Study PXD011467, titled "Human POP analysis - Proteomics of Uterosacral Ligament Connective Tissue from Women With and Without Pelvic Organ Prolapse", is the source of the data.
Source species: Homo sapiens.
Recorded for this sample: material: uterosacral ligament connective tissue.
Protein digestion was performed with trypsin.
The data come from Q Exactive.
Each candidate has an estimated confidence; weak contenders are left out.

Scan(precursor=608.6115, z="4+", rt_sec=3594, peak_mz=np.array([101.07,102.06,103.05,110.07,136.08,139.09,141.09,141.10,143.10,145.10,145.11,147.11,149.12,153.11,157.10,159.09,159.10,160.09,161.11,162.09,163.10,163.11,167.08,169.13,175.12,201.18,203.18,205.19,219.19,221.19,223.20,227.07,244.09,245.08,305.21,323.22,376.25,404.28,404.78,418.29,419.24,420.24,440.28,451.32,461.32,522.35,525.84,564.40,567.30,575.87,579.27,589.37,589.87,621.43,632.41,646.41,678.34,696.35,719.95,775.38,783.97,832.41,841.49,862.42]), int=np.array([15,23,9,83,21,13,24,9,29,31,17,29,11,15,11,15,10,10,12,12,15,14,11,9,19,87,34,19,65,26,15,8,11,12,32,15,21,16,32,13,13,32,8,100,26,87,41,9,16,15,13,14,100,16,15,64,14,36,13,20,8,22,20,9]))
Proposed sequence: [+304.2054]-AK[+304.2054]LEQLFQDEVAK[+304.2054] (almost certain)
Molecular formula: C89[13C]21H183N26[15N]3O31; Theoretical neutral mass: 2430.4250 Da; Mass error: -3.3 ppm; Explained intensity: 38%; Bonds covered: 12 of 12; Protein's organism: Homo sapiens; Precursor neutral mass: 2430.417 Da
Fragment matches: 101.07 (imm(Q)), 102.06 (imm(E)), 305.21 (cleaved tag), 376.25 (b1), 404.78 (b2^2), 451.32 (y1), 461.32 (b3^2), 522.35 (y2), 525.84 (b4^2), 589.87 (b5^2), 621.43 (y3), 646.41 (b6^2), 719.95 (b7^2), 783.97 (b8^2), 841.49 (b9^2)